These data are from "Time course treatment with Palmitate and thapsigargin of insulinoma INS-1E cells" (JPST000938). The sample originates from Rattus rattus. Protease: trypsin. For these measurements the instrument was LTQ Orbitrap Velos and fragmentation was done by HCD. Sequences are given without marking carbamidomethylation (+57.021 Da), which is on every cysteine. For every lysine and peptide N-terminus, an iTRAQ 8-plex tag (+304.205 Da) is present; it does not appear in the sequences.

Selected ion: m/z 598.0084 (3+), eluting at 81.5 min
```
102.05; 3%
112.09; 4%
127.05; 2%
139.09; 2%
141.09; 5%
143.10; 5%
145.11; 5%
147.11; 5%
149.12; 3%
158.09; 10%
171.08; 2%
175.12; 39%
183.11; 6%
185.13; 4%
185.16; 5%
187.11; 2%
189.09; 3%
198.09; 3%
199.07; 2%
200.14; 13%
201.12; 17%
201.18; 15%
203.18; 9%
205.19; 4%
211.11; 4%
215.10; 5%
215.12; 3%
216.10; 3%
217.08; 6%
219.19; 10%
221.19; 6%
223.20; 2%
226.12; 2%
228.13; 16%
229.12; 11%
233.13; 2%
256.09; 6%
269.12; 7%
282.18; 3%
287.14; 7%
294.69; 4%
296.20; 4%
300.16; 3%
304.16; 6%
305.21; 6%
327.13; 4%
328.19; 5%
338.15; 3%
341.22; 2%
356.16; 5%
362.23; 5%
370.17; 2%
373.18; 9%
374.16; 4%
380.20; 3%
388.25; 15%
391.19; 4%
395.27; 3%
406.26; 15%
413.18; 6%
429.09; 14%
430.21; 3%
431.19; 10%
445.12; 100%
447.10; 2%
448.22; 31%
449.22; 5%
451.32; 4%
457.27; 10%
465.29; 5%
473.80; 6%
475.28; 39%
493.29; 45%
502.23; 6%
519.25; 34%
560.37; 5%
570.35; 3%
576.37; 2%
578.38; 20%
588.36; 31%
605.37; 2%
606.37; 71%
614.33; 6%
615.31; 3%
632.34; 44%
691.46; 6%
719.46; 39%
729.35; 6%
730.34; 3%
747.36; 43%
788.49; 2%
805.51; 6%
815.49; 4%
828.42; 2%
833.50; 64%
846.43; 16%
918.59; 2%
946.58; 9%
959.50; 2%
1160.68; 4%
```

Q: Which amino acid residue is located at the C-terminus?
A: R, arginine.

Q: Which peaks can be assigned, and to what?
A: 175.12 y1 +R; 304.16 y2 +E; 391.19 y3 +S; 448.22 y4 +G; 519.25 y5 +A; 632.34 y6 +L; 747.36 y7 +D; 846.43 y8 +V; 959.50 y9 +L; 406.26 b1 +T; 493.29 b2 +S; 606.37 b3 +L; 719.46 b4 +L; 833.50 b5 +N; 946.58 b6 +L; 1160.68 b8 +VD; 158.09 y1-NH3; 287.14 y2-NH3; 373.18 y3-H2O; 374.16 y3-NH3; 430.21 y4-H2O; 431.19 y4-NH3; 216.10 y4-NH3++; 502.23 y5-NH3; 614.33 y6-H2O; 615.31 y6-NH3; 729.35 y7-H2O; 730.34 y7-NH3; 828.42 y8-H2O; 475.28 b2-H2O; 588.36 b3-H2O; 815.49 b5-H2O; 465.29 a2; 578.38 a3; 691.46 a4; 805.51 a5; 918.59 a6; 183.11 int. SL-H2O; 185.13 int. LA; 187.11 int. VD-CO; 189.09 int. SE-CO; 199.07 int. SE-H2O; 200.14 int. LN-CO; 201.12 int. SL; 215.10 int. VD; 217.08 int. SE; 228.13 int. LN; 229.12 int. DL; 300.16 int. DLA; 328.19 int. LVD; 341.22 int. LLN; 102.05 immonium E; 112.09 immonium R-NH3; 305.21 cleaved tag; 449.22 y4 iso1

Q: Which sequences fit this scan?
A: {"TSLLNLVDLAGSER": 0.99}

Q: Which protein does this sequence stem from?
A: Kinesin-like protein KIF15 (Kif15, Q7TSP2, Rattus norvegicus), residues 258 to 271.

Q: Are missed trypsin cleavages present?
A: No missed sites.

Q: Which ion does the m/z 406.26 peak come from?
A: The peak at m/z 406.26 is the ion b1, which here means the first residue (T), charge 1+.